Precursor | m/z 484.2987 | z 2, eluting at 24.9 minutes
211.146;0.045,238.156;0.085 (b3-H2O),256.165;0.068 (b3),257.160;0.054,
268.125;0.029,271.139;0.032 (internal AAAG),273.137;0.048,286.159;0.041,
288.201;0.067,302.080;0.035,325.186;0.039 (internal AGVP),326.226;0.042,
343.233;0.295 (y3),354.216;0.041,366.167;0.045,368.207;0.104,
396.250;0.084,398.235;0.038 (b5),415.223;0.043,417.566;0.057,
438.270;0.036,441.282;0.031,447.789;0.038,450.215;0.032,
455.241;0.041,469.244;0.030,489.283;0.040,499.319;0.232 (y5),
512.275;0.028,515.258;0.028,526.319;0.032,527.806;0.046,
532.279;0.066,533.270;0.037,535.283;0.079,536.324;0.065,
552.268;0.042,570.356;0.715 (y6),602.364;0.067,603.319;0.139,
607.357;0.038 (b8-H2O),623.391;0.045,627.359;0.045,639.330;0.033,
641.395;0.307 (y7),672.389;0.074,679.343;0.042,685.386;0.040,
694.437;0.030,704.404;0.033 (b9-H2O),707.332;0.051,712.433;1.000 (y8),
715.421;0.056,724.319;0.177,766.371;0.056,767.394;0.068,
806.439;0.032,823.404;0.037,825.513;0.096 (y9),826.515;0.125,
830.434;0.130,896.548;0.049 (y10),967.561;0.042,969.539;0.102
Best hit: AAIAAAGVPVK
Reliability: almost certain
Modified residues: none; Monoisotopic mass: 966.5862 Da; Error: -3.5 ppm; Intensity explained: 52%; Cleavages seen: 7 of 10; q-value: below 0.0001; From protein: Bifunctional purine biosynthesis protein PurH (purH, Q9ABY4); Position in protein: 51-61; Residues the ladder does not order: G7-V8, P9-K11

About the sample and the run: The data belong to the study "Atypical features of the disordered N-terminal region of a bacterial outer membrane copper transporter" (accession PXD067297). Sample from Caulobacter vibrioides NA1000. Protein cleavage by trypsin. Measured on timsTOF Pro.